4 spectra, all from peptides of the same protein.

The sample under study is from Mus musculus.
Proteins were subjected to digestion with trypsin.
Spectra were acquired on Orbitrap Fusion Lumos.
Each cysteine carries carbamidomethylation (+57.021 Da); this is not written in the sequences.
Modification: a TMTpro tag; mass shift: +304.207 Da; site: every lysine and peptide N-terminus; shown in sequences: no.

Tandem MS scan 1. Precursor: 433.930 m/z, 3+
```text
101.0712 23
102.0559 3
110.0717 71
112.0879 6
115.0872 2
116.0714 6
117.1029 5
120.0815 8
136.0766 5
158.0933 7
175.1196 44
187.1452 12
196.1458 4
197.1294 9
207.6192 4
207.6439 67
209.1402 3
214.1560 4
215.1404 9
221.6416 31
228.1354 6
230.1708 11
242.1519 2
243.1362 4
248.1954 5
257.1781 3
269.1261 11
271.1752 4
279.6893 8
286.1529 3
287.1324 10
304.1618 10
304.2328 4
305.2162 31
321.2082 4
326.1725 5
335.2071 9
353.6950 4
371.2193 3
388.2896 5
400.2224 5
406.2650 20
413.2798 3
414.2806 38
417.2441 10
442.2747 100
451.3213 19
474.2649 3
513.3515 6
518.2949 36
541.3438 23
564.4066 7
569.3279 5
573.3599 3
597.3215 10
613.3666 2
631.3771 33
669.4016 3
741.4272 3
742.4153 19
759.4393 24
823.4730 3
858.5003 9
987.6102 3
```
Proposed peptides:
  HVQITIER (0.99)
Annotation: imm(Q) at 101.07, imm(E) at 102.06, imm(H) at 110.07, imm(R-NH3) at 112.09, y1-NH3 at 158.09, y1 at 175.12, int(IT-CO) at 187.15, int(IT-H2O) at 197.13, int(QI-CO) at 214.16, int(IT) at 215.14, b1 2+ at 221.64, int(VQ) at 228.14, int(QI) at 242.15, int(IE) at 243.14, b2 2+ at 271.18, y2-H2O at 286.15, y2-NH3 at 287.13, y2 at 304.16, intact tag at 305.22, b3 2+ at 335.21, y6-H2O 2+ at 371.22, y3-NH3 at 400.22, a1 at 414.28, y3 at 417.24, b1 at 442.27, a2 at 513.35, y4 at 518.29, b2 at 541.34, y5-H2O at 613.37, y5 at 631.38, b3 at 669.40, y6-H2O at 741.43, y6-NH3 at 742.42, y6 at 759.44, y7 at 858.50

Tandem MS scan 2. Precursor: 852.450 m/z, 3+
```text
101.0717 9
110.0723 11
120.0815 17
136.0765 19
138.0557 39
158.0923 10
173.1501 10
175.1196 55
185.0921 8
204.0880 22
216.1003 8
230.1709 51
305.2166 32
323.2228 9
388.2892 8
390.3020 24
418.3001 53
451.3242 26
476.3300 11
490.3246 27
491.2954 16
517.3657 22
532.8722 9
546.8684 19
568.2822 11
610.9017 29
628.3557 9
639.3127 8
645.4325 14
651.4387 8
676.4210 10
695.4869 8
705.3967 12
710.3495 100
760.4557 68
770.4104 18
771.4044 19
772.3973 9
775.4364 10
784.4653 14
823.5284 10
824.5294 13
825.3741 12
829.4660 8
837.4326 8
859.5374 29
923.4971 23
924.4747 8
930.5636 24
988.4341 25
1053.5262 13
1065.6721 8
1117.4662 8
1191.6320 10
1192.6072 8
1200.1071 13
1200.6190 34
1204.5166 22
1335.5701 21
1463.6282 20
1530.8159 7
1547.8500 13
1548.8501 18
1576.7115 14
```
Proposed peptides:
  LKEIQMSEYDAATYER (0.99)
Annotation: imm(Q) at 101.07, imm(Y) at 136.08, y1-NH3 at 158.09, y1 at 175.12, intact tag at 305.22, a1 at 390.30, b1 at 418.30, b3 2+ at 490.32, b4 2+ at 546.87, y4 at 568.28, b5 2+ at 610.90, y5 at 639.31, b6 2+ at 676.42, y6 at 710.35, b8-H2O 2+ at 775.44, b8 2+ at 784.47, y7 at 825.37, b10 2+ at 923.50, y8 at 988.43, y9 at 1117.47, y10 at 1204.52, y11 at 1335.57, y12 at 1463.63, y13 at 1576.71

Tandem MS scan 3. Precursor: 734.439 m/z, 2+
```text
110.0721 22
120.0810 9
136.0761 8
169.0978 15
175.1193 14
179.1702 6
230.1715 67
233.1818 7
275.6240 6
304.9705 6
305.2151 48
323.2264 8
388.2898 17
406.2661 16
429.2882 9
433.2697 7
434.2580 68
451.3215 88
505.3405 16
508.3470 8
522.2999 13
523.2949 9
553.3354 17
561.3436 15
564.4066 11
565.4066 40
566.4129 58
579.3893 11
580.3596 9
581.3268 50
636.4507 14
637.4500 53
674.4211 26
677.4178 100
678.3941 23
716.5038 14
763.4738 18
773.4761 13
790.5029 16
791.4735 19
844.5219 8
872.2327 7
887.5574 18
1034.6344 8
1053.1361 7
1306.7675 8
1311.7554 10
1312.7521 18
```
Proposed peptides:
  EFPLPEK (0.99)
Annotation: imm(F) at 120.08, intact tag at 305.22, a1 at 406.27, b1 at 434.26, y1 at 451.32, a2 at 553.34, y2 at 580.36, b2 at 581.33, y3 at 677.42, a4 at 763.47, y4-NH3 at 773.48, y4 at 790.50, b4 at 791.47, y5 at 887.56, y6 at 1034.63

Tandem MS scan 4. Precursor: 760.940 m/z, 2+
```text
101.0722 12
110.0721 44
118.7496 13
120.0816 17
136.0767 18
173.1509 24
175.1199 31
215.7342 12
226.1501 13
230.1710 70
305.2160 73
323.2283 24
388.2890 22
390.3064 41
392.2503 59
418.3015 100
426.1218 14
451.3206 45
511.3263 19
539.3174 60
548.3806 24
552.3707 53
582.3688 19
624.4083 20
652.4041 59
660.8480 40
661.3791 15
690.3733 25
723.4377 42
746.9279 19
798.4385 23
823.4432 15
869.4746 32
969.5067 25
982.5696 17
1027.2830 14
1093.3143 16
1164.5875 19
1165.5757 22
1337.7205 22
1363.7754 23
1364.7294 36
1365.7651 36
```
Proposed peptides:
  SFIAMDTK (0.99)
Annotation: imm(F) at 120.08, intact tag at 305.22, b1 at 392.25, y1 at 451.32, a2 at 511.33, b2 at 539.32, y2 at 552.37, a3 at 624.41, b3 at 652.40, b4 at 723.44, y4 at 798.44, y5 at 869.47, b6 at 969.51, y6 at 982.57

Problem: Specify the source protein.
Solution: von Willebrand factor A domain-containing protein 8 (Vwa8, Q8CC88).